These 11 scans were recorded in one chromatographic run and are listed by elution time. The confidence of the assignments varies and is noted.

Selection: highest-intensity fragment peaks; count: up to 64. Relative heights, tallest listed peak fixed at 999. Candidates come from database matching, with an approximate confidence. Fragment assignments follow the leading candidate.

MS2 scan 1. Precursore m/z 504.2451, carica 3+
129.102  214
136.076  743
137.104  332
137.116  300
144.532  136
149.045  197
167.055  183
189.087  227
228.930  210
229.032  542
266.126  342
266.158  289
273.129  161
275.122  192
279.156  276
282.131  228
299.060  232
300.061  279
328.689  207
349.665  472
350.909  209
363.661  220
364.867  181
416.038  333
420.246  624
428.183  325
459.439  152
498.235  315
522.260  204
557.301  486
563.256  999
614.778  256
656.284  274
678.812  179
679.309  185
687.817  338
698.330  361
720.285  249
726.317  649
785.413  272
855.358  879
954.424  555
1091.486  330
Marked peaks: no assignments
Peptide: no confident match

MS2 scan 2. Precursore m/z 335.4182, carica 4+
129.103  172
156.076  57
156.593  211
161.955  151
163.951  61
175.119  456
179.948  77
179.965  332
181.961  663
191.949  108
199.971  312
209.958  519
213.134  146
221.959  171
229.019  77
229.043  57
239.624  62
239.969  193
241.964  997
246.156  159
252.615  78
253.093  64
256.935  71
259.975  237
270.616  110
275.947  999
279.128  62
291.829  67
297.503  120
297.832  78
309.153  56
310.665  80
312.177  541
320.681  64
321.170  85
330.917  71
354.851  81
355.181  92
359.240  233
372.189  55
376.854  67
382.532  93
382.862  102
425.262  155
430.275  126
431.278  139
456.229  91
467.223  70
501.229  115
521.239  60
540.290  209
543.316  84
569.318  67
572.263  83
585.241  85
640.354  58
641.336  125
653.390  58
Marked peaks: 156.593: y2²⁺; 175.119: y1; 213.134: y3²⁺; 297.832: y7³⁺; 312.177: y2; 321.170: y5²⁺; 330.917: precursor-H2O⁴⁺; 355.181: y9³⁺; 425.262: y3; 467.223: int(DHLT); 540.290: y4; 585.241: b5; 641.336: y5
Peptide: KM(ox)GDHLTN(deam)LHR
Conf.: fairly high
Calculated monoisotopic mass: 1337.6510 Da; Precursor error: -5.5 ppm; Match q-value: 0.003; Species: Homo sapiens

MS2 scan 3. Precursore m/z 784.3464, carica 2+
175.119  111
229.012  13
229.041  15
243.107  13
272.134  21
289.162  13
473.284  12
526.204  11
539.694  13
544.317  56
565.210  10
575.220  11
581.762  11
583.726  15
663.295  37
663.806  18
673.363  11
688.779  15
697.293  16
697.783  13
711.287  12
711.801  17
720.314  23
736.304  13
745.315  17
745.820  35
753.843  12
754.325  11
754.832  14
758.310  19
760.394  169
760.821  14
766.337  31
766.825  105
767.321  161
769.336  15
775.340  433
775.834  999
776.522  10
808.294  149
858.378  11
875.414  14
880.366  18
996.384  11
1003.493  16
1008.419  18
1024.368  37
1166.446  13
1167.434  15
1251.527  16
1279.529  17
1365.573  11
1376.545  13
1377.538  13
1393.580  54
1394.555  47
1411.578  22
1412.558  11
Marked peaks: no assignments
Peptide: no peptide assigned

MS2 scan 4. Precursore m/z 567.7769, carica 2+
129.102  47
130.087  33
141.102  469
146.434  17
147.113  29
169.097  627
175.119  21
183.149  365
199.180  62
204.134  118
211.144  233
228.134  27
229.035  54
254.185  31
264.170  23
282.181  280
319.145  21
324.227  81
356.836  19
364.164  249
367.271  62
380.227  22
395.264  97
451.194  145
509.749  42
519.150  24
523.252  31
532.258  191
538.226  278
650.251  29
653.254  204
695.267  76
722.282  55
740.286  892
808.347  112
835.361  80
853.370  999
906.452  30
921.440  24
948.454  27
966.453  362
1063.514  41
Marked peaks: no assignments
Peptide: unknown

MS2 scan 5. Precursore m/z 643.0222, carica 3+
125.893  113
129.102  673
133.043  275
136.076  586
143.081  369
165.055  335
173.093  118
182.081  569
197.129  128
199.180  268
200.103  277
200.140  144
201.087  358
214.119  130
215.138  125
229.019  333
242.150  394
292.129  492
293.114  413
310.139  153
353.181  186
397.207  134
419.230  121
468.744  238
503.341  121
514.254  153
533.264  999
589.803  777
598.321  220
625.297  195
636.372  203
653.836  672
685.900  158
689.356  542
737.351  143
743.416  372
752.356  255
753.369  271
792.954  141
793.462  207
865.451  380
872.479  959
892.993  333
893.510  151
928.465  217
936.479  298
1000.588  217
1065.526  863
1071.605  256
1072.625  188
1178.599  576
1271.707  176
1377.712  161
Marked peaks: 143.081: b2; 214.119: b3; 636.372: y12²⁺; 685.900: y13²⁺; 743.416: y14²⁺; 792.954: y15²⁺; 793.462: y15²⁺ 13C; 872.479: y8; 892.993: y17²⁺; 1000.588: y9; 1071.605: y10; 1271.707: y12
Peptide: AAAEVDVTVAKPDLTSALR
Conf.: high
Calculated monoisotopic mass: 1926.0422 Da; Precursor error: +1.3 ppm; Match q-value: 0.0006; Species: Homo sapiens

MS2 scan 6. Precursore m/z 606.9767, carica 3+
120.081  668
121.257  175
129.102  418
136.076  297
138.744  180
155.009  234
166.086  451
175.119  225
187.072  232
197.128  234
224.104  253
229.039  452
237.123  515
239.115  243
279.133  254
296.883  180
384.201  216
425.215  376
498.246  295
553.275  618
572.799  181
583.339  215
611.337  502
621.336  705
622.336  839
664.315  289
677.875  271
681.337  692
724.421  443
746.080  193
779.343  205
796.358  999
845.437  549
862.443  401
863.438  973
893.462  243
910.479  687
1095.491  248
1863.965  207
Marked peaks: 120.081: F immonium; 136.076: Y immonium; 175.119: y1; 187.072: int(GE); 384.201: b3; 425.215: y3; 498.246: b4; 553.275: y4; 583.339: a5; 611.337: b5; 664.315: y5-NH3; 681.337: y5; 724.421: b6; 779.343: y6-NH3; 796.358: y6; 893.462: b8-NH3; 910.479: b8; 1095.491: y9
Peptide: VFHNLLGEIDQQYSR
Conf.: high
Calculated monoisotopic mass: 1817.9060 Da; Precursor error: +1.2 ppm; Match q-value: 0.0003; Species: Homo sapiens

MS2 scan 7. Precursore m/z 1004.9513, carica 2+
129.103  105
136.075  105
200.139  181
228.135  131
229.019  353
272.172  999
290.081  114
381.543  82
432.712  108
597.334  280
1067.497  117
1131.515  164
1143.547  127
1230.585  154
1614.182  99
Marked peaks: 200.139: a2; 228.135: b2; 272.172: y2; 597.334: y5; 1131.515: y10; 1230.585: y11
Peptide: NLSDSDFVM(ox)DGSQPLDPR
Conf.: fairly high
Calculated monoisotopic mass: 2007.8844 Da; Precursor error: +1.8 ppm; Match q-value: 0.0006

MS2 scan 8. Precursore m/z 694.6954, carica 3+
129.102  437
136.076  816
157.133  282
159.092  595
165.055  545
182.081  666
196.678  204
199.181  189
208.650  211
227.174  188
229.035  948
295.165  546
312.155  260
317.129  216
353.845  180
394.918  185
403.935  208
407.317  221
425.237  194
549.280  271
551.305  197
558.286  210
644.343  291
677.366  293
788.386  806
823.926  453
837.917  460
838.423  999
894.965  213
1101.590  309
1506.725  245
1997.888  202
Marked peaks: 136.076: Y immonium; 159.092: W immonium; 182.081: y1; 199.181: int(IL-CO); 227.174: int(IL); 295.165: y2; 312.155: b3-NH3; 317.129: int(C(cam)GV); 425.237: int(PVDI); 551.305: b10²⁺; 644.343: b11²⁺; 677.366: b6; 788.386: b14²⁺; 837.917: b15²⁺; 1101.590: b10
Peptide: KEAYGKPVDIWAC(cam)GVILY
Conf.: fairly high
Calculated monoisotopic mass: 2081.0656 Da; Precursor error: -0.6 ppm; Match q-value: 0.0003; Species: Homo sapiens

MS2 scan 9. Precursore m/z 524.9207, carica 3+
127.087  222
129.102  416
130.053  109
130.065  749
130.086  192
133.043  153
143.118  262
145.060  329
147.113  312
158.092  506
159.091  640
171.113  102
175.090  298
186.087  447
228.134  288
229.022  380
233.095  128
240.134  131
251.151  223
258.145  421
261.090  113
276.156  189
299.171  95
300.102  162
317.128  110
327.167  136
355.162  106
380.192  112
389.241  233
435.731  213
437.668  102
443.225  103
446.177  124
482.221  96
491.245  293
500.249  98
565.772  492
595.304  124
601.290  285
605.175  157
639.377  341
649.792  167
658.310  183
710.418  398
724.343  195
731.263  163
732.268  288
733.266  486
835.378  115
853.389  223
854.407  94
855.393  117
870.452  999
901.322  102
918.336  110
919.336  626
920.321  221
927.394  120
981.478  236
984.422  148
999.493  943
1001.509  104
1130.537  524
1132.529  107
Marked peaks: 129.102: y1-H2O; 130.086: y1-NH3; 133.043: C(cam) immonium; 143.118: int(GL-CO); 145.060: b2; 147.113: y1; 158.092: int(NA-CO); 171.113: int(GL); 186.087: int(NA); 228.134: int(LN); 233.095: int(ME-CO); 240.134: b3-H2O; 251.151: int(LH); 258.145: b3; 261.090: int(ME); 276.156: y2; 299.171: int(LNA); 317.128: int(NAM); 355.162: b4-NH3; 380.192: int(HLE); 389.241: y3; 435.731: y7²⁺; 443.225: b5; 482.221: int(C(cam)ALH); 491.245: y8-H2O²⁺; 500.249: y8²⁺; 565.772: y9²⁺; 601.290: y10²⁺; 639.377: y5; 649.792: y11-NH3²⁺; 658.310: y11²⁺; 710.418: y6; 870.452: y7; 981.478: y8-H2O; 999.493: y8; 1130.537: y9
Peptide: SGLNAMEC(cam)ALHLEK
Conf.: high
Calculated monoisotopic mass: 1571.7436 Da; Precursor error: -2.1 ppm; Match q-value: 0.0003; Species: Homo sapiens

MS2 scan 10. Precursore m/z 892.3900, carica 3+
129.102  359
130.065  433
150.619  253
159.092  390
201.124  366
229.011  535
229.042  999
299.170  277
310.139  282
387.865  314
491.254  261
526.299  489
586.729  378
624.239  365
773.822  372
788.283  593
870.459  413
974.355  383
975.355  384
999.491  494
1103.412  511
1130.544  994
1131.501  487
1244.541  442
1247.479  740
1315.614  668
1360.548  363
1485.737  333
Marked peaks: 129.102: y1-H2O; 159.092: W immonium; 299.170: int(LNA); 491.254: y8-H2O²⁺; 526.299: y4; 586.729: b9-H2O²⁺; 624.239: b10²⁺; 788.283: b6; 870.459: y7; 974.355: b7; 975.355: b7 13C; 999.491: y8; 1103.412: b8; 1130.544: y9; 1247.479: b10; 1315.614: y11; 1360.548: b11; 1485.737: y13
Peptide: KPD(cam)C(cam)DDWESGLNAMEC(cam)ALHLEK
Conf.: very low
Alternative assignments: KPDC(cam)D(cam)DWESGLNAMEC(cam)ALHLEK (very low); KPDC(cam)DD(cam)WESGLNAMEC(cam)ALHLEK (very low)

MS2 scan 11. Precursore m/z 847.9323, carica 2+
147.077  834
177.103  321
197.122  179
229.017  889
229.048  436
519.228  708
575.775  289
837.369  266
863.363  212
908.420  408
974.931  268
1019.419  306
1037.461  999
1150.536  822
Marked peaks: 147.077: y1; 519.228: b9²⁺; 575.775: b10²⁺; 837.369: b7; 908.420: b8; 1037.461: b9; 1150.536: b10
Peptide: QVHDEEVAELLATLQ
Conf.: fairly high
Calculated monoisotopic mass: 1693.8523 Da; Precursor error: -1.3 ppm; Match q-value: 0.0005; Species: Homo sapiens

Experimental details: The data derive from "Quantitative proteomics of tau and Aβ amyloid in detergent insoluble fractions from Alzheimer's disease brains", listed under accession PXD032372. The sample analysed here came from Homo sapiens. Sample conditions: material: frontal cortex; clinical group: Alzheimer's disease. Digestion enzyme: trypsin. Fragmentation was carried out by HCD, with Orbitrap Eclipse as the instrument.